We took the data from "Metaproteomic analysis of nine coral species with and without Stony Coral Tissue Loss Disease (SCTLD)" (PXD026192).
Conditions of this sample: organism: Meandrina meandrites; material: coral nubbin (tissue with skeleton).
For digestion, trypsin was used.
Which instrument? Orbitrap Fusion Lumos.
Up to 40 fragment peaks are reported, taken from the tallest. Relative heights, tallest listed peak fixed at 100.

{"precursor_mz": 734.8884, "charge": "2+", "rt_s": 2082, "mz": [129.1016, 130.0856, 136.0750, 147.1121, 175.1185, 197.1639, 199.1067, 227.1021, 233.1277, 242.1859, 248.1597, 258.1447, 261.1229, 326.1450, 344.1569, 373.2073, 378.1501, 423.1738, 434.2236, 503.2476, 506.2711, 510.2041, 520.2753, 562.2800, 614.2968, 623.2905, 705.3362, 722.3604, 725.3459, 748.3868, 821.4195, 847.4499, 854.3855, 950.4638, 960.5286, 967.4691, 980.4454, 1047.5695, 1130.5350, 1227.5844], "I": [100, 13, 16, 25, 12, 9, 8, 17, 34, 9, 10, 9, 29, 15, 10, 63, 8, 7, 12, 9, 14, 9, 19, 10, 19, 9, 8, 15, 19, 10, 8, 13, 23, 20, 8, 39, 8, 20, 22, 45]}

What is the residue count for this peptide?
The peptide has 12 residues.

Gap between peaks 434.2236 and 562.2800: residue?
The gap equals 128.0564 and corresponds to glutamine (Q), which has a residue mass of 128.0586.

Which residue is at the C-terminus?
Lysine, symbol K.

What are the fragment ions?
y1-H2O = 129.1016 | y10 = 1227.5844 | y8 = 967.4691 | y1 = 147.1121 | y7 = 854.3855 | y9 = 1130.5350 | y10^2 = 614.2968 | y6 = 725.3459 | immonium Y = 136.0750 | y1-NH3 = 130.0856 | y4 = 434.2236 | y2 = 248.1597 | y5 = 562.2800 | int(PYIE) = 503.2476 | b2 = 242.1859

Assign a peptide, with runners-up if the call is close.
KLPYIEYQGETK
Confidence: 0.99
Competing matches: none close

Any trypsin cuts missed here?
Total missed: 1 (after K1).